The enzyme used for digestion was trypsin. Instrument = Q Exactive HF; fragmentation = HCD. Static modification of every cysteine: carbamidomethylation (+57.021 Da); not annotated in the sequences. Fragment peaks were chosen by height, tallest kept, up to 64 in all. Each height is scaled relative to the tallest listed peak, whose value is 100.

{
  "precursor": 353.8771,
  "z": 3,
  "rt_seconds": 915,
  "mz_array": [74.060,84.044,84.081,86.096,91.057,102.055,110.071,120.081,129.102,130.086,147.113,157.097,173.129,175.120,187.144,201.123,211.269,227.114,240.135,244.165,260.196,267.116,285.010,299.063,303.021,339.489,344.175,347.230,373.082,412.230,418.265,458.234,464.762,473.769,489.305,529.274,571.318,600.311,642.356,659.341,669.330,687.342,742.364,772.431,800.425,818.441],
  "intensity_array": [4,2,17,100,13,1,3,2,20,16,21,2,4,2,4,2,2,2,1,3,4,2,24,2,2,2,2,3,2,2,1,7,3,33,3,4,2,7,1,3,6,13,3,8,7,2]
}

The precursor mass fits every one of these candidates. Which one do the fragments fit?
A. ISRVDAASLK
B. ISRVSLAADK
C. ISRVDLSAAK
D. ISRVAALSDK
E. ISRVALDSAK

Answer: A
Tally of matched b and y ions: 11 for A, 4 for B, 6 for C, 4 for D and 4 for E.

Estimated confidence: near certain, 99%
Peak identities: {"86.096": "imm. L/I", "473.769": "y9^2", "147.113": "y1", "129.102": "y1-18", "84.081": "imm. K-17", "130.086": "y1-17", "772.431": "a8", "458.234": "int SRVD", "800.425": "b8", "260.196": "y2", "173.129": "a2", "74.060": "y1^2", "464.762": "y9-18^2", "489.305": "y5", "347.230": "y3", "571.318": "b5", "201.123": "b2", "642.356": "b6", "418.265": "y4"}